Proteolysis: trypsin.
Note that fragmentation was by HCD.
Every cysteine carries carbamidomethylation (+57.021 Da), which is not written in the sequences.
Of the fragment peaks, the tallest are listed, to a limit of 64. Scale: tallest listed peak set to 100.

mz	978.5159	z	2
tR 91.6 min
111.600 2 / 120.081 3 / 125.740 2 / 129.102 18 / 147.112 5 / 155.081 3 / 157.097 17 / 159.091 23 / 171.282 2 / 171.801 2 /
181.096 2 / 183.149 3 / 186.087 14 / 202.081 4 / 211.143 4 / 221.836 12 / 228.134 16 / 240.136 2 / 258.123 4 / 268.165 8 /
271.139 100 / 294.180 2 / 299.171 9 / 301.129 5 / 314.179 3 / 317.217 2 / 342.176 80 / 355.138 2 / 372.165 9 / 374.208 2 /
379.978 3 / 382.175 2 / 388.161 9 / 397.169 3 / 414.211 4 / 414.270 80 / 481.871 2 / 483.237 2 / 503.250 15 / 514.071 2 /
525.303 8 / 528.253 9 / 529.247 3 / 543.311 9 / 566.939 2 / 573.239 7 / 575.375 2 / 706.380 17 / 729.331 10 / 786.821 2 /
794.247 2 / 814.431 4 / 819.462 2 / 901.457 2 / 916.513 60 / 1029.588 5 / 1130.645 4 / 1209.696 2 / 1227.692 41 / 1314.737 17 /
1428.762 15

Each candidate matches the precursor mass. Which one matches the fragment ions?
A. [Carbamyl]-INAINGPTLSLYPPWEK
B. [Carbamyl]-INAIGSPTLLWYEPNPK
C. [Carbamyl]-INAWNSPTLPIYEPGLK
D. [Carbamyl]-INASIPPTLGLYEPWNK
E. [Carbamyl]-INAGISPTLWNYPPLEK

C fits best.

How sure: near certain, 99%
Fragment assignments: 147.112: y1 +K, 317.217: y3 +GL, 414.270: y4 +P, 543.311: y5 +E, 706.380: y6 +Y, 819.462: y7 +I, 916.513: y8 +P, 1029.588: y9 +L, 1130.645: y10 +T, 1227.692: y11 +P, 1314.737: y12 +S, 1428.762: y13 +N, 157.097: b1 +[Carbamyl]-I, 271.139: b2 +N, 342.176: b3 +A, 528.253: b4 +W, 729.331: b6 +NS, 525.303: y5-18, 1209.696: y11-18, 129.102: a1, 314.179: a3, 155.081: int PG, 183.149: int LP-28, 186.087: int NA, 202.081: int NS, 211.143: int LP, 258.123: int AW, 268.165: int PGL, 301.129: int WN, 372.165: int NAW, 374.208: int PIY, 388.161: int WNS, 503.250: int PIYE, 159.091: Imm-W